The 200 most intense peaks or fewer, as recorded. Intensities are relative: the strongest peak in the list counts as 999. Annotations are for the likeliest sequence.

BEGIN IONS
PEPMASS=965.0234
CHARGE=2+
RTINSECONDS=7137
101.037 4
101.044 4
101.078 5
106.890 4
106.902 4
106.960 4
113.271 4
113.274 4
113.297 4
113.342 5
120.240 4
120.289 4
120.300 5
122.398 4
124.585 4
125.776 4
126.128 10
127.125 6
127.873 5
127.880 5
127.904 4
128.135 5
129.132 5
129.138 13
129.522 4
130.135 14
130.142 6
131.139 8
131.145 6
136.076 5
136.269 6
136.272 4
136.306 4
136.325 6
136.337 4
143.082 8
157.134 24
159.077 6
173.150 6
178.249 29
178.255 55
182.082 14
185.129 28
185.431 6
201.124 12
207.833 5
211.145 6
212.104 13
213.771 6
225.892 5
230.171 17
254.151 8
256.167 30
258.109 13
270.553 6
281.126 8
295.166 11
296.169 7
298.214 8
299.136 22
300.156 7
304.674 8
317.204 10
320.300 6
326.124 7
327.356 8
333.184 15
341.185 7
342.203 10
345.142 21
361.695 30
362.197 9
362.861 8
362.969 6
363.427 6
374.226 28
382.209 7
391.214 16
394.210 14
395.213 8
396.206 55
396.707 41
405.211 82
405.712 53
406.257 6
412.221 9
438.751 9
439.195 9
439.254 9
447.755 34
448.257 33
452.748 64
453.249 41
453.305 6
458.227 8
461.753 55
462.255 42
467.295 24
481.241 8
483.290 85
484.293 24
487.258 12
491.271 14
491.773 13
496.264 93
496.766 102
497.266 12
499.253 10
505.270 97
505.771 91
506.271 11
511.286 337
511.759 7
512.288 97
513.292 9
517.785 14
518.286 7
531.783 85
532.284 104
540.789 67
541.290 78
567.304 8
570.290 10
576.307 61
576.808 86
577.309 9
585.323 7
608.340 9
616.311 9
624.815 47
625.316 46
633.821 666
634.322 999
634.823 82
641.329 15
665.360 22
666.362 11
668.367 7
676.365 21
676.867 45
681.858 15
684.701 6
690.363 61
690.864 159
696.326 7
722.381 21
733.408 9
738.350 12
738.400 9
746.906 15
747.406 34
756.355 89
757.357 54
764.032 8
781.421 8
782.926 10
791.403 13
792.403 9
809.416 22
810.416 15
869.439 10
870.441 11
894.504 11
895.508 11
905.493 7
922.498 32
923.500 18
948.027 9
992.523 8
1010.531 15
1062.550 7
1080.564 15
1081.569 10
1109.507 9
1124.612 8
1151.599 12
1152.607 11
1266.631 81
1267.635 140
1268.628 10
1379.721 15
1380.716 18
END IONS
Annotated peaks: 182.082 y1 +Y, 295.166 y2 +L, 317.204 b1 +(+229.16)-S, 374.226 b2 +G, 511.286 b3 +H, 608.340 b4 +P, 665.360 b5 +G, 722.381 b6 +G, 809.416 b7 +S, 922.498 b8 +L, 505.270 b9++ +S, 1080.564 b10 +A, 540.789 b10++, 1151.599 b11 +A, 576.307 b11++, 1266.631 b12 +D, 633.821 b12++, 1379.721 b13 +I, 690.363 b13++, 746.906 b14++ +L, 791.403 b7-H2O, 496.264 b9-H2O++, 1062.550 b10-H2O, 531.783 b10-H2O++, 567.304 b11-H2O++, 624.815 b12-H2O++, 483.290 a3, 781.421 a7, 894.504 a8, 143.082 internal AA, 157.134 internal LA-CO, 159.077 internal SA, 185.129 internal LA, 201.124 internal SL, 212.104 internal PGG, 256.167 internal LAA, 258.109 internal AAD, 298.214 internal ILA, 299.136 internal PGGS, 300.156 internal ADI, 342.203 internal DIL, 345.142 internal SAAD, 412.221 internal PGGSL, 499.253 internal PGGSLS, 136.076 immonium Y, 230.171 tag ion, 126.128 reporter ion, 127.125 reporter ion, 128.135 reporter ion, 129.132 reporter ion, 129.138 reporter ion, 130.135 reporter ion, 130.142 reporter ion, 131.139 reporter ion, 131.145 reporter ion, 484.293 a3 isotope, 496.766 b9-H2O++ isotope, 497.266 b9-H2O++ 2nd isotope, 505.771 b9++ isotope, 506.271 b9++ 2nd isotope, 512.288 b3 isotope, 513.292 b3 2nd isotope, 532.284 b10-H2O++ isotope, 541.290 b10++ isotope, 576.808 b11++ isotope, 577.309 b11++ 2nd isotope, 625.316 b12-H2O++ isotope, 634.322 b12++ isotope, 634.823 b12++ 2nd isotope, 666.362 b5 isotope, 792.403 b7-H2O isotope, 810.416 b7 isotope, 895.508 a8 isotope, 923.500 b8 isotope, 1081.569 b10 isotope, 1152.607 b11 isotope, 1380.716 b13 isotope
Peptide call: (+229.16)-SGHPGGSLSAADILAALY (confidence 99%)
PTMs: a TMT 6/10/11-plex tag on the N-terminus | Molecular formula: C83[13C]4H138N21[15N]O27 | Share of listed intensity explained: 69% | Cleavages seen: 16 of 17 | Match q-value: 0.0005 | Protein: Transketolase domain protein (Dhaf_4745, B8FYY8) | Species: Desulfitobacterium hafniense | Precursor neutral mass: 1928.032 Da

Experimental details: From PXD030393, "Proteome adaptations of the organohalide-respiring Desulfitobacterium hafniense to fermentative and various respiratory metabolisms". Organism: Desulfitobacterium hafniense DCB-2. Digestion protease: trypsin. Fragmentation was carried out by HCD, with Orbitrap Fusion Lumos as the instrument.